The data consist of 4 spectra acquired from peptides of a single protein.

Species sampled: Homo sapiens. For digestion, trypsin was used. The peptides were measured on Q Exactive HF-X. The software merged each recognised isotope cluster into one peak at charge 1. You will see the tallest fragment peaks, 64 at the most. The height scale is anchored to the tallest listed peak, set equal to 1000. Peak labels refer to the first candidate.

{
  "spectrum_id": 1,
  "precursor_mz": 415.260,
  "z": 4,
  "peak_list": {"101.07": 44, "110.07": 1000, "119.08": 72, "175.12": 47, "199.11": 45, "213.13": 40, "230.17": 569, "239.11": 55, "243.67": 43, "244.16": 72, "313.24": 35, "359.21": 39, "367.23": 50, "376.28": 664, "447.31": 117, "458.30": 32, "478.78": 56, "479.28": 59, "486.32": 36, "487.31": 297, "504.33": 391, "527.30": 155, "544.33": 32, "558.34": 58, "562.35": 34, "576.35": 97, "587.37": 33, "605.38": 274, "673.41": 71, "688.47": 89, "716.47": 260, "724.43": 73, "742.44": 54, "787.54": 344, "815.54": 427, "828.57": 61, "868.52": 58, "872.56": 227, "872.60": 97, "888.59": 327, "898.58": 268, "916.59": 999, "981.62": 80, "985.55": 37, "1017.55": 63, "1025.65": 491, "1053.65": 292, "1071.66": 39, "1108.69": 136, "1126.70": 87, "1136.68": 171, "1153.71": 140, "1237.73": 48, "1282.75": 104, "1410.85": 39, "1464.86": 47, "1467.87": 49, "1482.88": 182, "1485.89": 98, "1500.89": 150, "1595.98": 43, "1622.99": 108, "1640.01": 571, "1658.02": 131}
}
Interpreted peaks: 376.28: y1, 504.33: y2, 605.38: y3, 742.44: y4, 359.21: b1, 716.47: b2, 815.54: b3, 916.59: b4, 1053.65: b5, 1282.75: b7, 486.32: y2-H2O, 487.31: y2-NH3, 244.16: y2-NH3 2+, 587.37: y3-H2O, 724.43: y4-H2O, 898.58: b4-H2O, 1136.68: b6-H2O, 688.47: a2, 787.54: a3, 888.59: a4, 1025.65: a5, 1658.02: p, 239.11: TH internal, 101.07: immonium Q, 110.07: immonium H, 230.17: cleaved tag
Possible peptides: {"[TMT6plex]-EK[TMT6plex]VTHTQK[TMT6plex]": "99%"}

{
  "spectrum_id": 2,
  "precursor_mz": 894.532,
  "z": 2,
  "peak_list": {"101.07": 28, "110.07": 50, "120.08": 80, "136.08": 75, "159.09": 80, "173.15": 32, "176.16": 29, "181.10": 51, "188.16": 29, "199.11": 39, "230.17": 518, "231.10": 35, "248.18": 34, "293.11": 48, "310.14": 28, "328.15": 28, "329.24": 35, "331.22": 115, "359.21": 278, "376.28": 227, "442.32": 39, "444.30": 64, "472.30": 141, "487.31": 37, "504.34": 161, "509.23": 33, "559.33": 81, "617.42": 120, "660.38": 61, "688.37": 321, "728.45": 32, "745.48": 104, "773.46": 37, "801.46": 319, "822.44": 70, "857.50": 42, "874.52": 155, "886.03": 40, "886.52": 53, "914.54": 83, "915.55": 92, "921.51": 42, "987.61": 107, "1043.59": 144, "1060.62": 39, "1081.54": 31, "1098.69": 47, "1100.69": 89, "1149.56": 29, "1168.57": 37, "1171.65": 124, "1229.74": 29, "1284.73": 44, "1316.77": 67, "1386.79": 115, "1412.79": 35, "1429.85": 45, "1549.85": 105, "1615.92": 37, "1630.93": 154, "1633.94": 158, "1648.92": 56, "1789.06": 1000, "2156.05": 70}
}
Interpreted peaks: 376.28: y1, 504.34: y2, 617.42: y3, 745.48: y4, 874.52: y5, 987.61: y6, 1100.69: y7, 1229.74: y8, 1316.77: y9, 1429.85: y10, 359.21: b1, 472.30: b2, 559.33: b3, 688.37: b4, 801.46: b5, 914.54: b6, 1043.59: b7, 1171.65: b8, 1284.73: b9, 1412.79: b10, 487.31: y2-NH3, 728.45: y4-NH3, 857.50: y5-NH3, 331.22: a1, 444.30: a2, 660.38: a4, 773.46: a5, 101.07: immonium Q, 230.17: cleaved tag, 915.55: b6 M+1
Possible peptides: {"[TMT6plex]-ELSELIEQLQK[TMT6plex]": "99%"}

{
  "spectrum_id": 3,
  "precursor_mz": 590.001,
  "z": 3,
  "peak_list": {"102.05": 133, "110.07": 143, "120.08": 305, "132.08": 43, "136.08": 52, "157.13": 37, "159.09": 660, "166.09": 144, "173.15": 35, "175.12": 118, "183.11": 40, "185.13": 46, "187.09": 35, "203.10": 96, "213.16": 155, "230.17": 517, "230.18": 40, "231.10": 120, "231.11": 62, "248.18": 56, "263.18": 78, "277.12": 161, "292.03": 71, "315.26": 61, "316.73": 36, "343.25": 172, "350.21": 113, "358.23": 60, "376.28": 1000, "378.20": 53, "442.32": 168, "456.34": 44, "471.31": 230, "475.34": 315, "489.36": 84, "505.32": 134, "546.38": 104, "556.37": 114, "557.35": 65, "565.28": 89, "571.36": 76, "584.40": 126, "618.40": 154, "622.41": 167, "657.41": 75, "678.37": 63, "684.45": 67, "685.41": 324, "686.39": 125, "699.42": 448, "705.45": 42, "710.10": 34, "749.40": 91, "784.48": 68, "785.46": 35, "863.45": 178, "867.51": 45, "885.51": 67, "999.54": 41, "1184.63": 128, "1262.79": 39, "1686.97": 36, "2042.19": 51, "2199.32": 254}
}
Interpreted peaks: 376.28: y1, 475.34: y2, 622.41: y3, 358.23: b2, 471.31: b3, 584.40: b4, 699.42: b5, 885.51: b6, 999.54: b7, 705.45: y4-CH4SO, 120.08: immonium F, 159.09: immonium W, 230.17: cleaved tag
Possible peptides: {"[TMT6plex]-AGLIDWNM[Oxidation]FVK[TMT6plex]": "99%"}

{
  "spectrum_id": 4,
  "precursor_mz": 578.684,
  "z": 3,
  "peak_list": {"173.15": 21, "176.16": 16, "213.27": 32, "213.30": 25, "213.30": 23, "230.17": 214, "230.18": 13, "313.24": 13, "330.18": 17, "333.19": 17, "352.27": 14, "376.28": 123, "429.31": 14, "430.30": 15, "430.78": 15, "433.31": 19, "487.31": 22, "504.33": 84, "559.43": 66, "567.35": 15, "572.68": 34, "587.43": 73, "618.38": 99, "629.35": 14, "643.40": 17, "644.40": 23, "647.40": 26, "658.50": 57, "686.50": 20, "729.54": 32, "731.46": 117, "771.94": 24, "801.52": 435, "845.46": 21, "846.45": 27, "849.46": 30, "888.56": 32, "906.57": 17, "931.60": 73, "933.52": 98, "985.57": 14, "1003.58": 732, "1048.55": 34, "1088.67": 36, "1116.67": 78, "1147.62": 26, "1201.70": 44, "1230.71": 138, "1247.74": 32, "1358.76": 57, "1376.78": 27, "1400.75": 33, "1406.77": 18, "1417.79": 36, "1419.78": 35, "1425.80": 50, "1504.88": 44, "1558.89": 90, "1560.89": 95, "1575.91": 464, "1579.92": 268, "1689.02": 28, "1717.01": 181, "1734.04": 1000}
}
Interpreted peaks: 376.28: y1, 504.33: y2, 618.38: y3, 731.46: y4, 933.52: y6, 1048.55: y7, 1147.62: y8, 587.43: b1, 686.50: b2, 801.52: b3, 888.56: b4, 1003.58: b5, 1116.67: b6, 1230.71: b7, 1358.76: b8, 487.31: y2-NH3, 985.57: b5-H2O, 559.43: a1, 658.50: a2, 1088.67: a6, 572.68: p-H2O 3+, 1734.04: p, 230.17: cleaved tag
Possible peptides: {"[TMT6plex]-K[TMT6plex]VDSDLNQK[TMT6plex]": "99%"}

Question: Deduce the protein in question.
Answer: Periplakin (PPL, O60437).